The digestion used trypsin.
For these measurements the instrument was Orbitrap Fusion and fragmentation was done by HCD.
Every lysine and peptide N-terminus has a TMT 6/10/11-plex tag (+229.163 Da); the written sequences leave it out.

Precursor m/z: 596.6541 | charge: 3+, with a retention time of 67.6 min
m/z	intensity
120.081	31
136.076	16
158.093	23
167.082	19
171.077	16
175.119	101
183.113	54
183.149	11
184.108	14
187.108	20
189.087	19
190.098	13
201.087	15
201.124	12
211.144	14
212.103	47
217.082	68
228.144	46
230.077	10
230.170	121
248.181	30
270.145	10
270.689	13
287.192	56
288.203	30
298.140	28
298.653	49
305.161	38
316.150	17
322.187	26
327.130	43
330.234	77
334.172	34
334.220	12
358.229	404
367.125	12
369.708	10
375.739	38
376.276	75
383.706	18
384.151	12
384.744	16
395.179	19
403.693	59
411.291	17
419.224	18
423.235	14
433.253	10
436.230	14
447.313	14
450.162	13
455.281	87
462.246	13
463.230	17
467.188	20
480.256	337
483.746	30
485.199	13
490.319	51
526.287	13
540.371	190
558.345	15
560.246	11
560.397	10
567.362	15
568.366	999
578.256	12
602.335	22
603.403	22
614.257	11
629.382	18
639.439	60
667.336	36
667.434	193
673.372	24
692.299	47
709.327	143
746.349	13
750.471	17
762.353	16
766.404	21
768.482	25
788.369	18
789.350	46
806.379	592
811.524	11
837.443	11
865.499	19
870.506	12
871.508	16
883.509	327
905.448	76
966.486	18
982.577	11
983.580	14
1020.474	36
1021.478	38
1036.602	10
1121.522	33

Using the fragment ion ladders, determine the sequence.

The precursor ion (m/z 596.6541, charge 3+) has a neutral mass of 1786.940 Da.

y ladder from the C-terminus, baseline water + proton = 19.018:
y1 175.119: +156.101 = R
y2 322.187: +147.068 = F
y3 423.235: +101.048 = T
y4 480.256: +57.021 = G
y6 709.327: +229.071 = tentatively D + N, order unknown
y7 806.379: +97.052 = P
y8 905.448: +99.069 = V
y9 1020.474: +115.026 = D
y10 1121.522: +101.048 = T
How far from the last y ion to MH+? 666.43 = a gap (residues unknown)

Start at 1.007 (a proton) and follow the b series from the N-terminus:
b1 287.192: +286.185 = G with the terminal +229.16
b2 358.229: +71.037 = A
b3 455.281: +97.052 = P
b4 568.366: +113.085 = L/I
b5 667.434: +99.068 = V
b6 768.482: +101.048 = T
b7 883.509: +115.027 = D
b8 982.577: +99.068 = V

Putting the steps together: GAPLVTDVP[229.071]GTFR. This is not a full sequence. Any L could be I.

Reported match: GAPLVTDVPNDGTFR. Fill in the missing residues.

The gap of 229.071 is ND, calculated 229.070.
Total: 1786.942 Da calculated, 1786.940 Da from the precursor.

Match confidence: 0.99
Annotated peaks: y1 (175.12); y2 (322.19); y3 (423.24); y4 (480.26); y6 (709.33); y7 (806.38); y7^2 (403.69); y8 (905.45); y9 (1020.47); y10 (1121.52); y12^2 (667.34); b1 (287.19); b2 (358.23); b3 (455.28); b4 (568.37); b5 (667.43); b6 (768.48); b7 (883.51); b8 (982.58); y1-NH3 (158.09); y2-NH3 (305.16); y4-H2O (462.25); y4-NH3 (463.23); y5-NH3 (578.26); y6-NH3 (692.30); y7-H2O (788.37); y7-NH3 (789.35); y7-NH3^2 (395.18); b6-H2O (750.47); b7-H2O (865.50); a2 (330.23); a4 (540.37); a5 (639.44); VT-H2O internal (183.11); PL-CO internal (183.15); PN-CO internal (184.11); TD-CO internal (189.09); VT internal (201.12); PL internal (211.14); PN internal (212.10); TD internal (217.08); ND internal (230.08); VTD-H2O internal (298.14); VTD internal (316.15); PND internal (327.13); PNDG internal (384.15); PNDGT internal (485.20); PLVTD internal (526.29); Imm-F (120.08); cleaved tag (230.17); b8 M+1 (983.58); y9 M+1 (1021.48)